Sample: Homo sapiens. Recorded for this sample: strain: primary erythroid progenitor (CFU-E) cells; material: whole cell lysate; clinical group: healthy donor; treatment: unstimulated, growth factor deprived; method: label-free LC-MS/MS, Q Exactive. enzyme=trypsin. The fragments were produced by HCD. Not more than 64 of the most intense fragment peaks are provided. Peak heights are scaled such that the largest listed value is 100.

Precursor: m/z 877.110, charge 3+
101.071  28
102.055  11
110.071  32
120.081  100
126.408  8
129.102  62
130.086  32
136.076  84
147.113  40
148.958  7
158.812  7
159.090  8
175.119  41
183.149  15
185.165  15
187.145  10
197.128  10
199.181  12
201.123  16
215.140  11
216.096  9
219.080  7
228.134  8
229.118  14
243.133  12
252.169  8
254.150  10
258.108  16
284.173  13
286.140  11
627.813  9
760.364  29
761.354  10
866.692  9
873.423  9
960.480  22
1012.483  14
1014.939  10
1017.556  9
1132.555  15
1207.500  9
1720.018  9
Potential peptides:
  VREQLEQELEELTASLFEEAHK with an M+1 precursor | 85%
Modified residues: none
Backbone bonds with an ion: 7 of 21
Assigned peaks: y1 147.113 | y2 284.173 | y6 760.364 | y8 960.480 | y10 1132.555 | y15 2+ 873.423 | b10 2+ 627.813 | y1-H2O 129.102 | y1-NH3 130.086 | b2-NH3 2+ 120.081 | immonium Q 101.071 | immonium E 102.055 | immonium H 110.071